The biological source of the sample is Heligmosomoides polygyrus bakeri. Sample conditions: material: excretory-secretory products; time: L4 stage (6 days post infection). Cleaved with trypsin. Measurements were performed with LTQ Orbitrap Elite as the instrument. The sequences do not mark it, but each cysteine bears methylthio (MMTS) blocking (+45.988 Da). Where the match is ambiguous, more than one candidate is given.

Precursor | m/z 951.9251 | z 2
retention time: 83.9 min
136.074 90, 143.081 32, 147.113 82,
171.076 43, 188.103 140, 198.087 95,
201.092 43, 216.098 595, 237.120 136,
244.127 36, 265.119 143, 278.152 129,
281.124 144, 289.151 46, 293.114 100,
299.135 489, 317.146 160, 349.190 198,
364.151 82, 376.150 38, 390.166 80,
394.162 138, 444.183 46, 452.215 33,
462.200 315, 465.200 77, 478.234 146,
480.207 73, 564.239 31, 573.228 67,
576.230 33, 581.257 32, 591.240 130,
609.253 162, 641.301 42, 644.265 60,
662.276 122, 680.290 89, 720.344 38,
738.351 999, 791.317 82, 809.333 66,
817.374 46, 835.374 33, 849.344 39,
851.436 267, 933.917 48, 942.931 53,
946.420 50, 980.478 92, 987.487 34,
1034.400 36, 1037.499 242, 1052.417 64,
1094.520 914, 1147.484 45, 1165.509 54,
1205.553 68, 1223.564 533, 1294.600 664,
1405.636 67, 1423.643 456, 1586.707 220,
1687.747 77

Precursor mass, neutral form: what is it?
Applying (m/z − 1.00728) × 2 yields 1901.836 Da.

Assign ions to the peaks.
{"y1 +K": 147.113, "y2 +M": 278.152, "y3 +A": 349.190, "y4 +E": 478.234, "y5 +Y": 641.301, "y6 +P": 738.351, "y7 +L": 851.436, "y8 +E": 980.478, "y9 +G": 1037.499, "y10 +G": 1094.520, "y11 +E": 1223.564, "y12 +A": 1294.600, "y13 +E": 1423.643, "y14 +Y": 1586.707, "y15 +T": 1687.747, "b2 +NT": 216.098, "b3 +T": 317.146, "b4 +Y": 480.207, "b5 +E": 609.253, "b6 +A": 680.290, "b7 +E": 809.333, "b10 +GGE": 1052.417, "b11 +L": 1165.509, "y6-H2O": 720.344, "y11-H2O": 1205.553, "y13-H2O": 1405.636, "y15-H2O^2": 835.374, "b2-H2O": 198.087, "b3-H2O": 299.135, "b4-H2O": 462.200, "b5-H2O": 591.240, "b6-H2O": 662.276, "b7-H2O": 791.317, "b10-H2O": 1034.400, "b11-H2O": 1147.484, "a2": 188.103, "a3": 289.151, "a4": 452.215, "a5": 581.257, "int. TY": 265.119, "int. YE": 293.114, "int. YEA": 364.151, "int. TYE-H2O": 376.150, "int. PYE": 390.166, "int. TYE": 394.162, "int. TYEA": 465.200, "Y immonium": 136.074}

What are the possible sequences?
NTTYEAEGGELPYEAMK (confidence 99%)

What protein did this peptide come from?
Calponin-like protein OV9M (A0A183FUZ1), residues 295 to 311 (not unique: other genes encoding it, 1).